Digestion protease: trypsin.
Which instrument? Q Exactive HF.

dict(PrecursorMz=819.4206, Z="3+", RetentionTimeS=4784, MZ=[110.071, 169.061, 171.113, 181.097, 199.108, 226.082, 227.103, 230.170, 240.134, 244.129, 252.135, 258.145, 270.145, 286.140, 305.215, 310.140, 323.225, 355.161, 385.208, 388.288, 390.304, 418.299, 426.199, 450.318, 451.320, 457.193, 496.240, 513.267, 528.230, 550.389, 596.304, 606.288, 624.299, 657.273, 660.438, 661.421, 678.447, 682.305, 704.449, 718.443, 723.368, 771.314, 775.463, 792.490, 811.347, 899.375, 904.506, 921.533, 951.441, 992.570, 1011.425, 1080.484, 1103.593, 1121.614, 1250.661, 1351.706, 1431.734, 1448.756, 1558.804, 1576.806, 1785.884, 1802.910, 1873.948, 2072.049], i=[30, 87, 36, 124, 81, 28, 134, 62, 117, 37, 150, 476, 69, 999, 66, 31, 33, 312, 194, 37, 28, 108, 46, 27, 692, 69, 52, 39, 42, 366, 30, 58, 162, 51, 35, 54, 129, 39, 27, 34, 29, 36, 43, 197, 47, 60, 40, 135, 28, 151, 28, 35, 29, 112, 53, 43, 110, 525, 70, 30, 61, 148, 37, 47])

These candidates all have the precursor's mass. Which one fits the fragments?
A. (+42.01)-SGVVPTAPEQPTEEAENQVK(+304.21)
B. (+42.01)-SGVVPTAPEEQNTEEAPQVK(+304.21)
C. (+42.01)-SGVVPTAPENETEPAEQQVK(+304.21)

A
Matched b and y ion counts: 16 for A, 9 for B and 9 for C.

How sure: 0.99
Fragment ions:
- 169.06: b2-H2O
- 171.11: int(PT-CO)
- 181.10: int(PT-H2O)
- 199.11: int(PT)
- 227.10: int(PE)
- 252.14: int(PTA-H2O)
- 258.15: a3
- 270.15: int(PTA)
- 286.14: b3
- 305.22: whole tag
- 355.16: int(PEQ)
- 385.21: b4
- 426.20: int(APEQ)
- 451.32: y1
- 457.19: int(PTEE)
- 496.24: int(PTAPE)
- 528.23: int(PTEEA)
- 550.39: y2
- 624.30: int(PTAPEQ)
- 657.27: int(PTEEAE)
- 660.44: y3-H2O
- 661.42: y3-NH3
- 678.45: y3
- 682.31: int(PEQPTE)
- 775.46: y4-NH3
- 792.49: y4
- 904.51: y5-NH3
- 921.53: y5
- 992.57: y6
- 1103.59: y7-H2O
- 1121.61: y7
- 1250.66: y8
- 1351.71: y9
- 1431.73: y10-NH3
- 1448.76: y10
- 1558.80: y11-H2O
- 1576.81: y11
- 1785.88: y13-NH3
- 1802.91: y13
- 1873.95: y14
- 2072.05: y16